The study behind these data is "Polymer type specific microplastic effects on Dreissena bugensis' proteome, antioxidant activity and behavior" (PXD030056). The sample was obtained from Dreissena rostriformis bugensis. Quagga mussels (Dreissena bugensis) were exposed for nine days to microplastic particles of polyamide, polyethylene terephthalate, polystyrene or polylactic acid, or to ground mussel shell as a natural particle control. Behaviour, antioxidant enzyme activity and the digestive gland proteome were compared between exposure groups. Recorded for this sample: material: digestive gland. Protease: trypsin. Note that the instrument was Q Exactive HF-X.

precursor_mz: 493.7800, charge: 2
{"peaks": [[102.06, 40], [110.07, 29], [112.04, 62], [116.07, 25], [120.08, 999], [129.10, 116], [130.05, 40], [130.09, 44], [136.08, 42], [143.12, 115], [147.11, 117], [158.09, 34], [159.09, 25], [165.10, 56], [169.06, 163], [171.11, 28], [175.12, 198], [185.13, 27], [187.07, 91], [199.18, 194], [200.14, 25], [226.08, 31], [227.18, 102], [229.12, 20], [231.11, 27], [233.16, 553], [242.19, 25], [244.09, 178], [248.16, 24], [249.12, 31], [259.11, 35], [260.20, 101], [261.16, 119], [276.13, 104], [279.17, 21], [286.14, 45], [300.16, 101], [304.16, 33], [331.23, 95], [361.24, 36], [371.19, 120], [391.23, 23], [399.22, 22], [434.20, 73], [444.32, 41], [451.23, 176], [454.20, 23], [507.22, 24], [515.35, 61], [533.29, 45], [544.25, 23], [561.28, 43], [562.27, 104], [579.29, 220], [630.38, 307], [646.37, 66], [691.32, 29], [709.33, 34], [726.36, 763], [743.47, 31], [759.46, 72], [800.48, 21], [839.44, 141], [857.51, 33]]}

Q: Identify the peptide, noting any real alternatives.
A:
1. (ac)-SGGIDALALK (confident)

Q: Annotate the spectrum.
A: y1 = 147.11 | y2 = 260.20 | y3 = 331.23 | y4 = 444.32 | y5 = 515.35 | y6 = 630.38 | y7 = 743.47 | y9 = 857.51 | b1 = 130.05 | b2 = 187.07 | b3 = 244.09 | y1-H2O = 129.10 | y1-NH3 = 130.09 | y2-H2O = 242.19 | b2-H2O = 169.06 | b3-H2O = 226.08 | b5-H2O = 454.20 | a1 = 102.06 | GID internal = 286.14 | IDA internal = 300.16 | DALA internal = 371.19